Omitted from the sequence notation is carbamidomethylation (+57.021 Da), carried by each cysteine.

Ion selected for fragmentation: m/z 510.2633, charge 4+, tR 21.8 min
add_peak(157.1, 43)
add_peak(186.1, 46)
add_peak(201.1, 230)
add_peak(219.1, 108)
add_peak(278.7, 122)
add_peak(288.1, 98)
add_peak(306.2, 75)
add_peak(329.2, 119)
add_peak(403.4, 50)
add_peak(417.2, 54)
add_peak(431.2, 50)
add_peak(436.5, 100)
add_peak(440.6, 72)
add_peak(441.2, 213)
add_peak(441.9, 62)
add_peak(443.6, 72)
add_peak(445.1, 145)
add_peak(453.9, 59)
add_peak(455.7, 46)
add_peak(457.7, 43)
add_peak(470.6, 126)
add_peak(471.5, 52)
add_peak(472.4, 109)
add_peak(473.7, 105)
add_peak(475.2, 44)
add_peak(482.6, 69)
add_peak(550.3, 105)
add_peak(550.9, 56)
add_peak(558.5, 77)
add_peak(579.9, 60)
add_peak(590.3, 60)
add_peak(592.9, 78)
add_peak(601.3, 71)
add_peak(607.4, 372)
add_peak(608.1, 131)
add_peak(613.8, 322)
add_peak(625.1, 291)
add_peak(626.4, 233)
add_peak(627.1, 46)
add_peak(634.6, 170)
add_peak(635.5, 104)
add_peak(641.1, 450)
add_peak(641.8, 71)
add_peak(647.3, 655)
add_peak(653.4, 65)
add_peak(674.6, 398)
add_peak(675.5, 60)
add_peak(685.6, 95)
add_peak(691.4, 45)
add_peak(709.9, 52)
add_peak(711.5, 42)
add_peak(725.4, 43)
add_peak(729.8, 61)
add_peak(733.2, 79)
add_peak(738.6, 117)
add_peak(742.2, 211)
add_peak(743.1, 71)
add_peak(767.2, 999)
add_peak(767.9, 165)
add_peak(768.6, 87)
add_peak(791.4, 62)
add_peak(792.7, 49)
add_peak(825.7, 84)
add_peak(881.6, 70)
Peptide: VTSW[Dioxidation]GQVTEHPVEVKPGR [85%]
Theoretical neutral mass: 2037.0280 Da | Bonds covered: 12 of 17 | Protein: Lipoprotein (MXAN_5683, Q1D0K2) | Precursor neutral mass: 2037.024 Da
Explained peaks:
| m/z | ion |
|---|---|
| 329.2 | y_3 |
| 278.7 | y_5++ |
| 685.6 | y_6 |
| 881.6 | y_8 |
| 441.2 | y_8++ |
| 625.1 | y_11++ |
| 674.6 | y_12++ |
| 738.6 | y_13++ |
| 767.2 | y_14++ |
| 613.8 | y_16+++ |
| 647.3 | y_17+++ |
| 201.1 | b_2 |
| 288.1 | b_3 |
| 691.4 | b_6 |
| 742.2 | b_13++ |
| 791.4 | b_14++ |
| 157.1 | y_1-H2O |

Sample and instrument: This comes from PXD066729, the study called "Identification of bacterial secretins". Cell envelopes isolated by mechanical breakage and differential centrifugation, Triton X-100 autolysis, ultracentrifugation, CsCl and sucrose gradients; nozzle-enriched fractions or SDS-PAGE bands trypsin-digested; label-free LC-MS/MS on Orbitrap Elite. Proteins were cut into peptides with trypsin. MS instrument: LTQ Orbitrap Elite | fragmentation: CID. Low-resolution MS/MS; allow 0.5 m/z on fragment masses.